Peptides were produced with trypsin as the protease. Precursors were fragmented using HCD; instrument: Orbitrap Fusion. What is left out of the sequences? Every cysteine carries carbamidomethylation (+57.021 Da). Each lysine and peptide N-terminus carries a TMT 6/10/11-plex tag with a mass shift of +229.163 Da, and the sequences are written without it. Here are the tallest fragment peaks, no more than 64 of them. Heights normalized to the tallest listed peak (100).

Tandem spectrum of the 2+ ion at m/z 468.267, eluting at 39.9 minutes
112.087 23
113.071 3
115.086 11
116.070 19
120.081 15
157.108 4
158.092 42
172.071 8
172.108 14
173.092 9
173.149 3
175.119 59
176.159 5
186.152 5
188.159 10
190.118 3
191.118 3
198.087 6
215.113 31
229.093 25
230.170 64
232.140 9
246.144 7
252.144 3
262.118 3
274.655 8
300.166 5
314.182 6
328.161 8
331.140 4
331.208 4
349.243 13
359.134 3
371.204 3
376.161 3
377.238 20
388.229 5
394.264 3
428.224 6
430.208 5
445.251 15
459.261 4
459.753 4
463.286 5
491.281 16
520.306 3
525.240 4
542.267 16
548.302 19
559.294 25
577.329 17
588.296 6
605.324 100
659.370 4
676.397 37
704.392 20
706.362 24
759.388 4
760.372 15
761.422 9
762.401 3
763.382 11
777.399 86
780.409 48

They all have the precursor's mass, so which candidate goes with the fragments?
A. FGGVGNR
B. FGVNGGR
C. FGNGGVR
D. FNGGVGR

D (FNGGVGR).

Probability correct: 0.99
Peak labels: {"immonium R-NH3": 112.087, "immonium F": 120.081, "y1-H2O": 157.108, "y1-NH3": 158.092, "internal-NG": 172.071, "y1": 175.119, "y2-NH3": 215.113, "internal-NGG": 229.093, "intact tag": 230.170, "y2": 232.140, "y3-NH3": 314.182, "internal-NGGV": 328.161, "y3": 331.208, "a1": 349.243, "y4-NH3": 371.204, "b1": 377.238, "y4": 388.229, "y5-NH3": 428.224, "y5": 445.251, "precursor-H2O^2": 459.261, "precursor-NH3^2": 459.753, "a2": 463.286, "b2": 491.281, "a3": 520.306, "y6-NH3": 542.267, "b3": 548.302, "y6": 559.294, "a4": 577.329, "b4-NH3": 588.296, "b4": 605.324, "a5": 676.397, "b5": 704.392}